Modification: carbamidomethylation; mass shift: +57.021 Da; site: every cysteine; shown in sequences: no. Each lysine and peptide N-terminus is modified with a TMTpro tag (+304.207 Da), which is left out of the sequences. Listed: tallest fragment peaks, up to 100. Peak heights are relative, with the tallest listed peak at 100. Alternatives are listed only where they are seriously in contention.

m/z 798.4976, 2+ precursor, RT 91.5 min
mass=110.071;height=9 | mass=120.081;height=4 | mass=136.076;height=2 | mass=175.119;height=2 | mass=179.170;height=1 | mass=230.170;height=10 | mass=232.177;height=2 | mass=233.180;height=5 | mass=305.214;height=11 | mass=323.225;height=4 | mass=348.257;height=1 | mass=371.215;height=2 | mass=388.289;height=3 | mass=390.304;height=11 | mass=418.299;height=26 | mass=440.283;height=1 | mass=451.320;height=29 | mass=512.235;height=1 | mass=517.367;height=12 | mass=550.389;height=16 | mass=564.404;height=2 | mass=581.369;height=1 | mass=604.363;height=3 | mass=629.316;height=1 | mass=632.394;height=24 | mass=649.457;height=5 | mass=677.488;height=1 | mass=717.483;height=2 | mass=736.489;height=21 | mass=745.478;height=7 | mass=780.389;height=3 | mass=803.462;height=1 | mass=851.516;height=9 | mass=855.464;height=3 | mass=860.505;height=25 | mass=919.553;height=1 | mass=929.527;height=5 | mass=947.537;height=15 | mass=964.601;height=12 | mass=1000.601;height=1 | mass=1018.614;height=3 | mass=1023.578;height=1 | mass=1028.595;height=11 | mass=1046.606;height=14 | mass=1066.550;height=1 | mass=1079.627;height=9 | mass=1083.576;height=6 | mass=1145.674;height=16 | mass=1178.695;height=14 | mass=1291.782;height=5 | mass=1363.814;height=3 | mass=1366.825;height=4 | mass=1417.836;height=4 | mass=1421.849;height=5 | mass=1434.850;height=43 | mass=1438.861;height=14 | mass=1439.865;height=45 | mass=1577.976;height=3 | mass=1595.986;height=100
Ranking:
* IVDLDSVVK (0.99)
Modified residues: only the fixed ones | Chemical formula: C60[13C]14H128N12[15N]4O21 | Mass error: +1.0 ppm | Intensity explained: 66% | Cleavages seen: 8 of 8 | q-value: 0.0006 | Source protein: MICOS complex subunit Mic60 (Immt, Q3KR86) | Protein positions: 287-295 | Neutral mass: 1594.981 Da
Interpreted peaks: y1 451.320 | y2 550.389 | y3 649.457 | y4 736.489 | y5 851.516 | y6 964.601 | y7 1079.627 | y8 1178.695 | b1 418.299 | b2 517.367 | b3 632.394 | b4 745.478 | b5 860.505 | b6 947.537 | b7 1046.606 | b8 1145.674 | b6-18 929.527 | b7-18 1028.595 | a1 390.304 | a4 717.483 | a7 1018.614 | p 1595.986 | intact tag 305.214

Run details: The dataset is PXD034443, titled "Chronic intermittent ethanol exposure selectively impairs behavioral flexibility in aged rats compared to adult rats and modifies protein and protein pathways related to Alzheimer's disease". Sample organism: Rattus norvegicus. Recorded for this sample: material: hippocampus; time: young adult (8 weeks old at start); tmt mix: ethanol gavage and water gavage rats; fraction: 7. The protein sample was treated with trypsin for digestion. Measured on Q Exactive HF.